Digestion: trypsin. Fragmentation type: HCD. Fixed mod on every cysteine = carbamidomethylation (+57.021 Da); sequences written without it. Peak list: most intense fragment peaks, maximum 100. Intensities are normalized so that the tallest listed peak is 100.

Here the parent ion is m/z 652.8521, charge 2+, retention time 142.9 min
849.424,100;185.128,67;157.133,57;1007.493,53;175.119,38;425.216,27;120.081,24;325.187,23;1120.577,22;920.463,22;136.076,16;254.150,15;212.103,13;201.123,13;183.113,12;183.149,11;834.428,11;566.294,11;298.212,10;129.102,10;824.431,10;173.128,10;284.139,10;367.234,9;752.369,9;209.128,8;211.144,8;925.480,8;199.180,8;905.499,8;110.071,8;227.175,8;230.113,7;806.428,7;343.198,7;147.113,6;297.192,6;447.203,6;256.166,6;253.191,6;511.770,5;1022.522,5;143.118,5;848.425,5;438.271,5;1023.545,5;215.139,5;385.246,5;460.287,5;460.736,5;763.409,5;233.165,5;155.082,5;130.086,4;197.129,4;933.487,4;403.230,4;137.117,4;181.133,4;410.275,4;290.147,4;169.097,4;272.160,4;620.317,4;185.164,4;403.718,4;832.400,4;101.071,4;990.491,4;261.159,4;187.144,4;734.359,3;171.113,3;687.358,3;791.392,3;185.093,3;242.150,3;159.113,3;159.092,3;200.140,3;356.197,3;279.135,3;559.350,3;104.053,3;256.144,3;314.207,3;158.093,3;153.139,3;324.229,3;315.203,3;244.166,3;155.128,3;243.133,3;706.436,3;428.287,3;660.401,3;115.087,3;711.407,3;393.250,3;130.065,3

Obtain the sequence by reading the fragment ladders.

Precursor neutral mass is 1303.690 Da (m/z 652.8521, charge state 2+).

From the C-terminus, the y series, with water plus one proton (19.018) as its origin:
y1 175.119: +156.101 = R
y2 290.147: +115.028 = a mass that would fit D
y3 403.230: +113.083 = L/I
y4 566.294: +163.064 = Y
y5 752.369: +186.075 = W
y6 849.424: +97.055 = P
y7 920.463: +71.039 = A
y8 1007.493: +87.030 = S
y9 1120.577: +113.084 = L/I
MH+ minus the last y ion: 184.12 = a gap that fits A + L/I (order open)

With a proton (1.007) as the starting point, the b ladder from the N-terminus reads:
b2 185.128: +184.121 = a gap that fits A + L/I (order open)
b3 298.212: +113.084 = L/I
b4 385.246: +87.034 = S

Together the steps give [184.121]LSAPWYL[115.028]R, with each open stretch written as its mass. L is written for L/I.

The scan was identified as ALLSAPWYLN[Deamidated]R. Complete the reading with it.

- AL: calculated 184.121, observed 184.121
- N[Deamidated]: calculated 115.027, observed 115.028
The whole peptide comes to 1303.692 Da, against 1303.690 measured.

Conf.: near certain, 99%
Peaks accounted for:
y1 175.119
y2 290.147
y3 403.230
y4 566.294
y5 752.369
y6 849.424
y6++ 425.216
y7 920.463
y7++ 460.736
y8 1007.493
y9 1120.577
b2 185.128
b3 298.212
b4 385.246
y1-NH3 158.093
y6-NH3 832.400
b4-H2O 367.234
b5-H2O 438.271
a2 157.133
internal-AP 169.097
internal-LS-CO 173.128
internal-LS-H2O 183.113
internal-LL-CO 199.180
internal-LS 201.123
internal-LL 227.175
internal-LSA-H2O 254.150
internal-PW-CO 256.144
internal-LSA 272.160
internal-PW 284.139
internal-LLS 314.207
internal-PWY 447.203
imm(Y) 136.076
imm(W) 159.092